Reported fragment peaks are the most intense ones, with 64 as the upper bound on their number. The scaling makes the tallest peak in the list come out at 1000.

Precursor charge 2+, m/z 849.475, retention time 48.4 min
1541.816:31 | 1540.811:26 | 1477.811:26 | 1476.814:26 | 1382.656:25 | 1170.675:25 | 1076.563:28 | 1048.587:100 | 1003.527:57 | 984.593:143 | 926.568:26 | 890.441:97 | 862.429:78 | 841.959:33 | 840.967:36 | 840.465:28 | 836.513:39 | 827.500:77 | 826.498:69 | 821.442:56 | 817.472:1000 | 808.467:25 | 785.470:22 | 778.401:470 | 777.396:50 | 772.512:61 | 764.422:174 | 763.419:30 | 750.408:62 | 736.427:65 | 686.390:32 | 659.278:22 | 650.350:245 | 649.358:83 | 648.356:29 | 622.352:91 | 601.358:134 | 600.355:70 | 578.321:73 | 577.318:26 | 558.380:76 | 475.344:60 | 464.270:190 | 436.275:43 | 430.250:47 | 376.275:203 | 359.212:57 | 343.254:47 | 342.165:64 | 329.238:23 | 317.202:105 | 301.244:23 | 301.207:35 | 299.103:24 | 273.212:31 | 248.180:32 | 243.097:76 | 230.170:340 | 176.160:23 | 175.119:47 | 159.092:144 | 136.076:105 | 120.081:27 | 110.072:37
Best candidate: [+229.1629]-SFWPDTIM[+15.9949]VK[+229.1629] (prob. 99%)
PTMs: a TMT 6/10/11-plex tag on the N-terminus, oxidation on M8 and a TMT 6/10/11-plex tag on K10
Chemical formula: C74[13C]8H126N14[15N]2O20S
Monoisotopic mass: 1696.9264 Da
Bonds covered: 7 of 9
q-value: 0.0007
Termini: one end was not made by the enzyme
Order not shown by the fragments: P4-D5, T6-I7
Fragment matches:
1541.816:31 ? | 1540.811:26 ? | 1477.811:26 ? | 1476.814:26 ? | 1382.656:25 ? | 1170.675:25 y8-CH4SO | 1076.563:28 b7 | 1048.587:100 y7 | 1003.527:57 ? | 984.593:143 y7-CH4SO | 926.568:26 ? | 890.441:97 ? | 862.429:78 b5 | 841.959:33 ? | 840.967:36 p-H2O 2+ M+1 | 840.465:28 p-H2O 2+ | 836.513:39 y5 | 827.500:77 ? | 826.498:69 ? | 821.442:56 ? | 817.472:1000 p-CH4SO 2+ | 808.467:25 ? | 785.470:22 ? | 778.401:470 ? | 777.396:50 ? | 772.512:61 y5-CH4SO | 764.422:174 ? | 763.419:30 ? | 750.408:62 ? | 736.427:65 ? | 686.390:32 ? | 659.278:22 ? | 650.350:245 b3 | 649.358:83 ? | 648.356:29 ? | 622.352:91 a3 | 601.358:134 ? | 600.355:70 ? | 578.321:73 ? | 577.318:26 ? | 558.380:76 y3-CH4SO | 475.344:60 y2 | 464.270:190 b2 | 436.275:43 a2 | 430.250:47 ? | 376.275:203 y1 | 359.212:57 ? | 343.254:47 ? | 342.165:64 ? | 329.238:23 ? | 317.202:105 b1 | 301.244:23 ? | 301.207:35 ? | 299.103:24 ? | 273.212:31 ? | 248.180:32 ? | 243.097:76 ? | 230.170:340 intact tag | 176.160:23 ? | 175.119:47 ? | 159.092:144 immonium W | 136.076:105 ? | 120.081:27 immonium F | 110.072:37 ?

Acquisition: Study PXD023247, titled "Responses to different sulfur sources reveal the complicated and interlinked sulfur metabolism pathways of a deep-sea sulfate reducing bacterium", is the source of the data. The biological material was derived from Oceanidesulfovibrio marinus. For digestion, trypsin was used. Tandem mass spectra were obtained on Q Exactive Plus by means of HCD fragmentation.